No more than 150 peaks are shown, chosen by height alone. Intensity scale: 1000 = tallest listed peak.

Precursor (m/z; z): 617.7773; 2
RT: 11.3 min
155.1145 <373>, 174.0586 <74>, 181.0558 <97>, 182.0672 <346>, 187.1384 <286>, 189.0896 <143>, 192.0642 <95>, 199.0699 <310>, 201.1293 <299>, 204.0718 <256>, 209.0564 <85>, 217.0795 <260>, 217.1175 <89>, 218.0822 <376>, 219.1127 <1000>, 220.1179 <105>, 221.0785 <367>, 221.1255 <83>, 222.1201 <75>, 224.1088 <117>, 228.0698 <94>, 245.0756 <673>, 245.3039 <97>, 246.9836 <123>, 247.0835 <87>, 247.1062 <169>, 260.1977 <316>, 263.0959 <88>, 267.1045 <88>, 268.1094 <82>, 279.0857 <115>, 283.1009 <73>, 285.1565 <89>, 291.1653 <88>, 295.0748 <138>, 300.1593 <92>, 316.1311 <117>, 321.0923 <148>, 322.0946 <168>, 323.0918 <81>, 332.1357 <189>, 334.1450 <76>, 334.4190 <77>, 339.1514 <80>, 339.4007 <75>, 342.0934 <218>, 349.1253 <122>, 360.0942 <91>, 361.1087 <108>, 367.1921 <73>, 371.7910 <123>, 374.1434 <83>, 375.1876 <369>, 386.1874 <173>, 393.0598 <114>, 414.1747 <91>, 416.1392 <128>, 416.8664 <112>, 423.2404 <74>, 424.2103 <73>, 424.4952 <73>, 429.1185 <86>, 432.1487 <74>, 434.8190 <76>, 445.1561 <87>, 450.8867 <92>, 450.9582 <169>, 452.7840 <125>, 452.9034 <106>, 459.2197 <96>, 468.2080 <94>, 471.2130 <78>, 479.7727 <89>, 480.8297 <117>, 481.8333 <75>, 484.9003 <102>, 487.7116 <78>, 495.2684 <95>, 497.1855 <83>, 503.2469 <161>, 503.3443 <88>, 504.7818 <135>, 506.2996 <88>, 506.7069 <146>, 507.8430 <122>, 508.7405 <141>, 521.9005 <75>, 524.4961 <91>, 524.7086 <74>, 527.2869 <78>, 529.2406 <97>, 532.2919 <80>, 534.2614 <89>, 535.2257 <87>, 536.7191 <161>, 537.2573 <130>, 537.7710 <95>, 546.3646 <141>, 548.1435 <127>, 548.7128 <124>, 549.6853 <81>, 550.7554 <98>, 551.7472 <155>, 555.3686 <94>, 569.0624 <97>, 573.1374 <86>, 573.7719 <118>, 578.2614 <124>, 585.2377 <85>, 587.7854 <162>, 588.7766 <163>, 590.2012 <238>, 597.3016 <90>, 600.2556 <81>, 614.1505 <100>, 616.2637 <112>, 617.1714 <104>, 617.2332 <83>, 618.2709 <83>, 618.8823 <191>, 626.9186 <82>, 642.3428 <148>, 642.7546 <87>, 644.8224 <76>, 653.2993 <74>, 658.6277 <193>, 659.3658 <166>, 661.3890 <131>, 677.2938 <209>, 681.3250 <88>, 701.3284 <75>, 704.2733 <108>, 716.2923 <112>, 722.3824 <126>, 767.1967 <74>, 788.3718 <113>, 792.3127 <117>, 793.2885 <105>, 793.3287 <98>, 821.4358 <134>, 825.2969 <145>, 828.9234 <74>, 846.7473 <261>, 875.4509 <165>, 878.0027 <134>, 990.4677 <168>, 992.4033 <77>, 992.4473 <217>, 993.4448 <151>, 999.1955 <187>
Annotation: 260.1977 y2 +IK | 659.3658 y6 | 875.4509 y8 +SE | 990.4677 y9 +D | 245.0756 b2 +DE | 360.0942 b3 +D | 642.3428 y6-NH3 | 386.1874 y7-NH3++ | 551.7472 y10-NH3++ | 342.0934 b3-H2O | 429.1185 b4-H2O | 217.0795 a2
Best candidate: DEDSEDNGIIK (confidence 90%)
PTMs: none | Chemical formula: C49H79N13O24 | Theoretical neutral mass: 1233.5361 Da | Precursor mass error: +3.2 ppm | Share of listed intensity explained: 13% | Cleavages seen: 4 of 10 | Residues whose order the peaks leave open: D1-E2, S4-E5, D6-I9, I10-K11

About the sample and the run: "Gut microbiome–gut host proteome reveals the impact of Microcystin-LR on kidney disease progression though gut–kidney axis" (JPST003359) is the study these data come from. The study asks how the cyanotoxin microcystin-LR affects chronic kidney disease progression through the gut–kidney axis, using gut microbiome and gut host proteome profiling. Animals were in four groups: control, microcystin-LR exposure, adenine-induced kidney disease, and adenine plus microcystin-LR, with repeat injections per animal. The proteins had been digested by trypsin.